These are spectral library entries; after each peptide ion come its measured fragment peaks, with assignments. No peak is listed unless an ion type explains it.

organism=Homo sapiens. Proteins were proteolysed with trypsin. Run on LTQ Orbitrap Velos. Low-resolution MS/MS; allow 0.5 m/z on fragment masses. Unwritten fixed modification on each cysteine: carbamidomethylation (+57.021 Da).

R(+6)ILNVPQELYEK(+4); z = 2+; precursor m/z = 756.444
443.18	19	y3
478.79	13	b8++
485.30	7	b4-H2O
503.26	15	b4
535.35	8	b9++
556.28	22	y4
574.35	28	a5
602.39	67	b5
746.99	100	prec-H2O++
827.45	18	b7
910.38	42	y7
911.38	18	y7 M+1
956.47	52	b8
957.46	20	b8 M+1
1009.43	12	y8
1069.51	51	b9
1070.52	21	b9 M+1
1232.54	35	b10
1233.56	20	b10 M+1
1361.54	40	b11
1362.54	22	b11 M+1
Est. probability: 99%

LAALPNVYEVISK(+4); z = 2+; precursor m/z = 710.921
256.05	14	b3
341.15	13	a4
369.14	14	b4
370.21	3	b4 M+1
450.23	1	y4
526.84	18	y9++
579.30	1	y5
583.44	9	y10++
618.85	7	y11++
654.49	3	y12++
679.29	4	b7
702.01	8	prec-H2O++
742.31	4	y6
743.38	3	y6 M+1
842.38	1	b8
955.33	2	y8
1052.40	100	y9
1053.39	65	y9 M+1
1183.44	2	b11
1184.45	1	b11 M+1
1236.46	8	y11
1237.47	5	y11 M+1
Est. probability: 99%